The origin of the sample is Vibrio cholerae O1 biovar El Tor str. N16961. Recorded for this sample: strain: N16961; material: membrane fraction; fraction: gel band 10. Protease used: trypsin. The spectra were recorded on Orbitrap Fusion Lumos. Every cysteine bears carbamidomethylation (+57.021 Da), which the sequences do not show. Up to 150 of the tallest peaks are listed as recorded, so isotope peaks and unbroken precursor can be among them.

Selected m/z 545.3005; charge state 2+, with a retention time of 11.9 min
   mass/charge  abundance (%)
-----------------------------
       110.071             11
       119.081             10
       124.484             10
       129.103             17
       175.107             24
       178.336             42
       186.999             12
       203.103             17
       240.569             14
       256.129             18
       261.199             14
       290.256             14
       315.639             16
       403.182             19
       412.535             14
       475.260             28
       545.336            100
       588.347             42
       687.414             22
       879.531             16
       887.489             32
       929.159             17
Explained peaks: 475.260 [y(4)], 588.347 [y(5)], 687.414 [y(6)], 887.489 [y(8)], 203.103 [b(2)], 403.182 [b(4)], 129.103 [y(1)-H2O], 256.129 [b(3)-H2O], 175.107 [a(2)]
Sequence: TTAEVIN(deam)GRK, probability 0.70